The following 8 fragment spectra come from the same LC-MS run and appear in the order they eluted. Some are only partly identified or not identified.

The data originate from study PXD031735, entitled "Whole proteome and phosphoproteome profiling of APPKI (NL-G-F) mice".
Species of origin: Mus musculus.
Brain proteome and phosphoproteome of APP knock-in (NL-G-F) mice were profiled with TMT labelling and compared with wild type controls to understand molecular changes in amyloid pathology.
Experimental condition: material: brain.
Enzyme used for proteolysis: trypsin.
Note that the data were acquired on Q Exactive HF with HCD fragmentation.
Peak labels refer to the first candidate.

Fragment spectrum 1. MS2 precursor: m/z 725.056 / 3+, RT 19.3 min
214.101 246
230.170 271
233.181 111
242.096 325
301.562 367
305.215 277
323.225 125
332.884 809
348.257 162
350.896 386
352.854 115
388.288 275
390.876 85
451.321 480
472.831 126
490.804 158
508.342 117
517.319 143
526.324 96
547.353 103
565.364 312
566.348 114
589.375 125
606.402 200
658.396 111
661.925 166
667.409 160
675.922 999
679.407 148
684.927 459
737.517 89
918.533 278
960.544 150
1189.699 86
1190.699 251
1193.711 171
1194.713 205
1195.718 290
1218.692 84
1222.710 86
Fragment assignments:
451.321 y1 +K(+304.21)
508.342 y2 +G
565.364 y3 +G
679.407 y4 +N
737.517 b1 +(+304.21)-K(+304.21)
547.353 y3-H2O
960.544 y7-CH4SO
526.324 b5-H3PO4²⁺
305.215 intact tag
Likeliest peptide: (+304.21)-K(+304.21)SSGT(+79.97)PTM(+15.99)NGGK(+304.21)
Certainty: 65%
Other candidates: (+304.21)-K(+304.21)SS(+79.97)GTPTM(+15.99)NGGK(+304.21), 15%; (+304.21)-K(+304.21)S(+79.97)SGTPTM(+15.99)NGGK(+304.21), 10%
Positional isomers that this scan does not fully resolve.
Source protein: Fibroblast growth factor 12 (Fgf12, P61329)

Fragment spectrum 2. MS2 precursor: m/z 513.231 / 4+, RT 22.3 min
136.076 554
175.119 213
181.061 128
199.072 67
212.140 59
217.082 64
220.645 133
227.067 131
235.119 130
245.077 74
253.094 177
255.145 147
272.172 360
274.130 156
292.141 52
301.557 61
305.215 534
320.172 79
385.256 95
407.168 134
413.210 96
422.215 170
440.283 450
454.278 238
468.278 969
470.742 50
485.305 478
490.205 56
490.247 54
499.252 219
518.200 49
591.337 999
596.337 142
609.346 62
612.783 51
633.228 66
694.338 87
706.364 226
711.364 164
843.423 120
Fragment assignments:
175.119 y1 +R
272.172 y2 +P
385.256 y3 +L
468.278 b1 +(+304.21)-Y
596.337 b2 +Q
711.364 b3 +D
255.145 y2-NH3
454.278 y4-H3PO4
591.337 y5-H3PO4
706.364 y6-H3PO4
843.423 y7-H3PO4
422.215 y7-H3PO4²⁺
470.742 y8-H3PO4²⁺
499.252 y9-H3PO4²⁺
694.338 b3-NH3
440.283 a1
217.082 int DE-CO
227.067 int DE-H2O
235.119 int PH
245.077 int DE
253.094 int HD
292.141 int GPH
407.168 int DGPH
136.076 imm Y
305.215 intact tag
Likeliest peptide: (+304.21)-YQDEDGPHDHS(+79.97)LPR
Certainty: 99%
Other candidates: none
Source protein: Disks large homolog 2 (Dlg2, Q91XM9)

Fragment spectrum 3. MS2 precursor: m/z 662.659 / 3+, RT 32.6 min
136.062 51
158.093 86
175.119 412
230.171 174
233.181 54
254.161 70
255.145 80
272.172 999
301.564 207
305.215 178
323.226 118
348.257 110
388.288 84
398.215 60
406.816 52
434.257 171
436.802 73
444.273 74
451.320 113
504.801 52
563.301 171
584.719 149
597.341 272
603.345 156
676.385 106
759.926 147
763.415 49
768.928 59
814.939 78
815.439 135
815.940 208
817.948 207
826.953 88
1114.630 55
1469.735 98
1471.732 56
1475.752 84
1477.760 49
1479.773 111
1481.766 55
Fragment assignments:
175.119 y1 +R
272.172 y2 +P
434.257 b1 +(+304.21)-E
563.301 b2 +E
676.385 b3 +L
763.415 b4 +S
158.093 y1-NH3
254.161 y2-H2O
255.145 y2-NH3
398.215 y4-H3PO4
444.273 y6-H3PO4²⁺
305.215 intact tag
Likeliest peptide: (+304.21)-EELSAS(+79.97)GK(+304.21)GS(+79.97)PR
Certainty: 90%
Other candidates: (+304.21)-EELS(+79.97)ASGK(+304.21)GS(+79.97)PR, 5%
Positional isomers that this scan does not fully resolve.
Source protein: Apoptosis-inducing factor 3 (Aifm3, Q3TY86)

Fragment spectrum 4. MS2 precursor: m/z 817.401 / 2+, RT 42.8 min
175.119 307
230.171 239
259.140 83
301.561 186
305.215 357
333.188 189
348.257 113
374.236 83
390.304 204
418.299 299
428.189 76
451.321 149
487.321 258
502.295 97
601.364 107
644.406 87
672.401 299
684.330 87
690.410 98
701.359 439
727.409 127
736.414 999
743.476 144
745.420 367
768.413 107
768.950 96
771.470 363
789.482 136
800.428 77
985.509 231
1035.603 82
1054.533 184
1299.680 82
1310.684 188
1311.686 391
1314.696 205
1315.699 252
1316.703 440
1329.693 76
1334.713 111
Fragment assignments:
175.119 y1 +R
418.299 b1 +(+304.21)-L
259.140 y2-NH3
701.359 y7-CH4SO
800.428 y8-CH4SO
985.509 y11-CH4SO
487.321 b2-H3PO4
601.364 b4-H3PO4
672.401 b5-H3PO4
771.470 b6-H3PO4
390.304 a1
768.413 parent-H3PO4²⁺
305.215 intact tag
Likeliest peptide: (+304.21)-LS(+79.97)GGAVPSASM(+15.99)TR
Certainty: 95%
Other candidates: none
Source protein: Protein NDRG4 (Ndrg4, Q8BTG7)

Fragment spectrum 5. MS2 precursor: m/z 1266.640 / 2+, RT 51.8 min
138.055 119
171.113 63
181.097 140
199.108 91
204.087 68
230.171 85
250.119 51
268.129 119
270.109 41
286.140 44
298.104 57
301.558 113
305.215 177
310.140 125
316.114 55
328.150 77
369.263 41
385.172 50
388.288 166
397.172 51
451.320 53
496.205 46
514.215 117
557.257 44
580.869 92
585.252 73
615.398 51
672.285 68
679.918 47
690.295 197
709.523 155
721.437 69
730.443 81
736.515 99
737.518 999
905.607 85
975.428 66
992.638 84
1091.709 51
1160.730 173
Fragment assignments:
690.295 y7
975.428 y10 +PTS
737.518 b1 +(+304.21)-K(+304.21)
905.607 b3 +PA
992.638 b4 +S
1091.709 b5 +V
672.285 y7-H2O
1160.730 b6-H3PO4
730.443 b9-H3PO4²⁺
709.523 a1
171.113 int PT-CO
181.097 int PT-H2O
199.108 int PT
268.129 int PTS-H2O
286.140 int PTS
298.104 int EGE-H2O
310.140 int PTE-H2O
316.114 int EGE
328.150 int PTE
385.172 int PTEG
514.215 int PTEGE
585.252 int PTEGEA
305.215 intact tag
Likeliest peptide: (+304.21)-K(+304.21)PASVS(+79.97)PTTPTSPTEGEAS
Certainty: 90%
Other candidates: none
Source protein: Cytoplasmic dynein 1 light intermediate chain 1 (Dync1li1, Q8R1Q8)

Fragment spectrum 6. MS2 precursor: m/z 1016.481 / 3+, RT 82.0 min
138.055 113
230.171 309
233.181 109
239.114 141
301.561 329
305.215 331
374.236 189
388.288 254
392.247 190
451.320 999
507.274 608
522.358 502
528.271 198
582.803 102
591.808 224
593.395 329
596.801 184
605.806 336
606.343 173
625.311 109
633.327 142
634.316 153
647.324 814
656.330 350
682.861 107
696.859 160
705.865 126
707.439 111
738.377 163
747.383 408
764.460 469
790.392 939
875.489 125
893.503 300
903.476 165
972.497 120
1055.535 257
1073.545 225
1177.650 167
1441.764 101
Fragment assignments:
451.320 y1 +K(+304.21)
522.358 y2 +A
593.395 y3 +A
707.439 y4 +N
764.460 y5 +G
893.503 y6 +E
1177.650 y9 +GNI
1441.764 y11 +TY
392.247 b1 +(+304.21)-S
507.274 b2 +D
606.343 b3 +V
875.489 y6-H2O
790.392 b5-H3PO4
903.476 b6-H3PO4
239.114 int TH
305.215 intact tag
Likeliest peptide: (+304.21)-SDVS(+79.97)DIS(+79.97)THTVTYGNIEGNAAK(+304.21)
Certainty: 40%
Other candidates: (+304.21)-SDVS(+79.97)DIST(+79.97)HTVTYGNIEGNAAK(+304.21), 35%; (+304.21)-SDVS(+79.97)DISTHT(+79.97)VTYGNIEGNAAK(+304.21), 20%
Positional isomers that this scan does not fully resolve.
Source protein: Glutamate receptor ionotropic, NMDA 2B (Grin2b, Q01097)

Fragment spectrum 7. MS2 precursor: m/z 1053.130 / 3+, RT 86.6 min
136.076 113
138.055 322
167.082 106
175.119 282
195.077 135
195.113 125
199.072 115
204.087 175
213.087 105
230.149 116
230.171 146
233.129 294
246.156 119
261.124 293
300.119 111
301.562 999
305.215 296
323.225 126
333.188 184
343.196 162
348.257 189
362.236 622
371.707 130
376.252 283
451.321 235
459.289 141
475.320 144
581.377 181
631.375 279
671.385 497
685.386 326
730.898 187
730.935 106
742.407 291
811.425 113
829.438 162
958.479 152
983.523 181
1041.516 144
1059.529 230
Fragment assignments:
175.119 y1 +R
246.156 y2 +A
333.188 y3 +S
671.385 y6 +PQL
362.236 b1 +(+304.21)-G
459.289 b2 +P
685.386 b4 +PE
742.407 b5 +G
829.438 b6 +S
958.479 b7 +E
1059.529 b8 +T
811.425 b6-H2O
1041.516 b8-H2O
136.076 imm Y
305.215 intact tag
Likeliest peptide: (+304.21)-GPPEGSETMPYIDES(+79.97)PTM(+15.99)S(+79.97)PQLSAR
Certainty: 55%
Other candidates: (+304.21)-GPPEGSETMPYIDESPT(+79.97)M(+15.99)S(+79.97)PQLSAR, 10%; (+304.21)-GPPEGSETMPY(+79.97)IDESPTM(+15.99)S(+79.97)PQLSAR, 5%; (+304.21)-GPPEGSETMPYIDES(+79.97)PT(+79.97)M(+15.99)SPQLSAR, 5%
Positional isomers that this scan does not fully resolve.

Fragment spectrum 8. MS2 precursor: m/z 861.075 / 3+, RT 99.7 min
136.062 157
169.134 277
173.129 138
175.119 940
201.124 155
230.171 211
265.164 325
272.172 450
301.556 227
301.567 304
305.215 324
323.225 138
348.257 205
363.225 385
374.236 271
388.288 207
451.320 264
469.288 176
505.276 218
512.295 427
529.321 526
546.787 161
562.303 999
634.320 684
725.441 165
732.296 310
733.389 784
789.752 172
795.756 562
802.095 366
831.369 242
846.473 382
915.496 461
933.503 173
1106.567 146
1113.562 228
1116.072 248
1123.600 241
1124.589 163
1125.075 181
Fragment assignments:
175.119 y1 +R
529.321 y4 +PTR
265.164 y4²⁺
725.441 y6 +PV
363.225 y6²⁺
732.296 b3 +(+304.21)-S(+79.97)ME
831.369 b4 +V
512.295 y4-NH3
1123.600 y12-H3PO4
562.303 y12-H3PO4²⁺
505.276 b2-H3PO4
634.320 b3-H3PO4
733.389 b4-H3PO4
846.473 b5-H3PO4
933.503 b6-H3PO4
173.129 int LS-CO
201.124 int LS
305.215 intact tag
Likeliest peptide: (+304.21)-S(+79.97)MEVLSITDAGSGGS(+79.97)PVPTRR
Certainty: 80%
Other candidates: (+304.21)-S(+79.97)MEVLSITDAGS(+79.97)GGSPVPTRR, 5%
Positional isomers that this scan does not fully resolve.
Source protein: Serine/threonine-protein kinase BRSK1 (Brsk1, Q5RJI5)